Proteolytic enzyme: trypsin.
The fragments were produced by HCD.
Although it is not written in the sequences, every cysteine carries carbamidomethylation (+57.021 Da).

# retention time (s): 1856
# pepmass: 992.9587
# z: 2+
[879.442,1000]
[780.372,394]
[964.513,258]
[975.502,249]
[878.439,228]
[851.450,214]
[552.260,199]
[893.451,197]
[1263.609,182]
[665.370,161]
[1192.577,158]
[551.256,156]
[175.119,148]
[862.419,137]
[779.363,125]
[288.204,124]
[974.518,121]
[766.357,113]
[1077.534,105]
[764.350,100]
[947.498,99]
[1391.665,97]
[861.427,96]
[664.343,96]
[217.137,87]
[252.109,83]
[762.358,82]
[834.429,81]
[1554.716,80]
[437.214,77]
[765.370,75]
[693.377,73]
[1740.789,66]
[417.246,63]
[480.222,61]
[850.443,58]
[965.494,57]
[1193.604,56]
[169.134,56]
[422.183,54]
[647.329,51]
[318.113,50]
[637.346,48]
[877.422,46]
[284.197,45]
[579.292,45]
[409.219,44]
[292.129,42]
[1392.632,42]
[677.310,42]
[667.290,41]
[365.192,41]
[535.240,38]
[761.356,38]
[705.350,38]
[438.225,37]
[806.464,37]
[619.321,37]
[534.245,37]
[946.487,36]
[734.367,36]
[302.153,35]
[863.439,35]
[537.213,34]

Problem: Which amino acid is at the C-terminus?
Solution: R = arginine.

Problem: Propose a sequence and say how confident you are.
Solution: IMGEYQADLSIVQDCSR
Assignment confidence: 0.99

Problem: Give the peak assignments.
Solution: {"175.12": "y1", "422.18": "y3", "537.21": "y4", "764.35": "y6", "877.42": "y7", "1077.53": "y9", "1192.58": "y10", "1263.61": "y11", "1391.67": "y12", "1554.72": "y13", "1740.79": "y15", "302.15": "b3", "217.14": "a2"}

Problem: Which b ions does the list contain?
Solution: b3.

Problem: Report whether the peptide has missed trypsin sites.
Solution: No site was missed.